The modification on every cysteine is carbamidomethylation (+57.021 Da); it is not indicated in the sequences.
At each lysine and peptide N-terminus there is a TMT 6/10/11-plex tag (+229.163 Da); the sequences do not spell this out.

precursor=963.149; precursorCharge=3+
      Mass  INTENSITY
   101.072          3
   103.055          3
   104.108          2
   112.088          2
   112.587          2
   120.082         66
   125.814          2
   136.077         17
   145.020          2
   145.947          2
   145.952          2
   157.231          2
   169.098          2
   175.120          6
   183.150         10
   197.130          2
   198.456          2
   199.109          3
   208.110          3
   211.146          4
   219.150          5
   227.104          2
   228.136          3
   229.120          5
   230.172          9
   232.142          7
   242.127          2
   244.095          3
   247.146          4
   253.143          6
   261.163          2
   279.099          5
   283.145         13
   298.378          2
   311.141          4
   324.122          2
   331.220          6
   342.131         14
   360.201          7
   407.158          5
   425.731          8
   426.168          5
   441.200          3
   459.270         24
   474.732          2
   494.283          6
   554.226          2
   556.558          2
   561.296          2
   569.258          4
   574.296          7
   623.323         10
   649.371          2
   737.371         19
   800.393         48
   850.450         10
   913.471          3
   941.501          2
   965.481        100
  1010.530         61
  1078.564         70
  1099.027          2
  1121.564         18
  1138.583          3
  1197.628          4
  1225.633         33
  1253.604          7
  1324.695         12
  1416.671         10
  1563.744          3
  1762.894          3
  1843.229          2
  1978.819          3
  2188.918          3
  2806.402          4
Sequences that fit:
1) TYENLDLFVFYDQPLPEDVQGR	99%
Mods: only the fixed ones
Chemical formula: C130[13C]4H196N29[15N]O41
Bonds covered: 20 of 21
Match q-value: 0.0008
Source protein: Flavohemoprotein (hmp, P39662)
Location: 320-341
Taxon: Cupriavidus necator
Residues whose order the peaks leave open: P16-E17
Fragment ions: Imm-Q = 101.072 | Imm-R-NH3 = 112.088 | Imm-F = 120.082 | Imm-Y = 136.077 | y1 = 175.120 | int PL-CO = 183.150 | int PE-CO = 199.109 | int PL = 211.146 | int FV-CO = 219.150 | int PE = 227.104 | int NL = 228.136 | int LD = 229.120 | cleaved tag = 230.172 | y2 = 232.142 | int EN = 244.095 | int FV = 247.146 | int LF = 261.163 | int YD = 279.099 | int FY-CO = 283.145 | int FY = 311.141 | int PED-H2O = 324.122 | b1 = 331.220 | int PED = 342.131 | y3 = 360.201 | int YEN = 407.158 | int FYD = 426.168 | int PEDV = 441.200 | y4 = 459.270 | b2 = 494.283 | int FYDQ = 554.226 | int PEDVQ = 569.258 | y5 = 574.296 | b3 = 623.323 | b4 = 737.371 | y7 = 800.393 | b5 = 850.450 | y8 = 913.471 | b6 = 965.481 | y9 = 1010.530 | b7 = 1078.564 | y10-NH3 = 1121.564 | y10 = 1138.583 | b8 = 1225.633 | y11 = 1253.604 | b9 = 1324.695 | y12 = 1416.671 | y13 = 1563.744

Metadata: This one is from Cupriavidus necator H16. Cleaved with trypsin. Acquisition was done on Q Exactive. Peaks come from MaxQuant's processed lists, in which most multiply charged fragments are given as 1+.